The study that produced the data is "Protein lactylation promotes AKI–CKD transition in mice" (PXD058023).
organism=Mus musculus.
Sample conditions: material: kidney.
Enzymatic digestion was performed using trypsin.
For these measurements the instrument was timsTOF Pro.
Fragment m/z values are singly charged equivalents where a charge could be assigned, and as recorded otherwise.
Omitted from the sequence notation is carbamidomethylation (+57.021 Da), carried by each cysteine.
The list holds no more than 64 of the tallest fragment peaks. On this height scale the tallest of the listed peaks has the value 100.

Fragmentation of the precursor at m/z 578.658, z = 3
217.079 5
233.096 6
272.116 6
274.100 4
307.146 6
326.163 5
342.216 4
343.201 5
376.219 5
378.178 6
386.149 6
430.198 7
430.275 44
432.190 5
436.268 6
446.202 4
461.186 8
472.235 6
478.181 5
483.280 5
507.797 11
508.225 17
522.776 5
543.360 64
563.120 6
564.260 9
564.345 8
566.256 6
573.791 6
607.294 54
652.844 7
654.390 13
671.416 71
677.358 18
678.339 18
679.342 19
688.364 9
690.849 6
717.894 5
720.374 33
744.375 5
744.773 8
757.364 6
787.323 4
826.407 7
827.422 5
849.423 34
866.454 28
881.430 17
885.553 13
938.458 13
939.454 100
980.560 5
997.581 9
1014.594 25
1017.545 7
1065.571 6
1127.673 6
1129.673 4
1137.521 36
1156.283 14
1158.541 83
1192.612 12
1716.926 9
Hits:
1. HQNQVLEK[+86.0368]QLAALR	90%
Modifications: hydroxyisobutyrylation on K8
Formula: C75H128N24O23
Explained intensity: 43%
Cleavages seen: 8 of 13
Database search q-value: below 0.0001
Measured neutral mass: 1732.952 Da
Order taken from the database: H1-Q4, A12-R14
Fragment annotation:
430.275 y4
543.360 y5
671.416 y6
885.553 y7
1014.594 y8
507.797 y8(2+)
1127.673 y9
564.345 y9(2+)
508.225 b4
607.294 b5
720.374 b6
849.423 b7
652.844 b10(2+)
688.364 b11(2+)
342.216 y3-NH3
654.390 y6-NH3
997.581 y8-NH3
472.235 int. EK[+86.0368]Q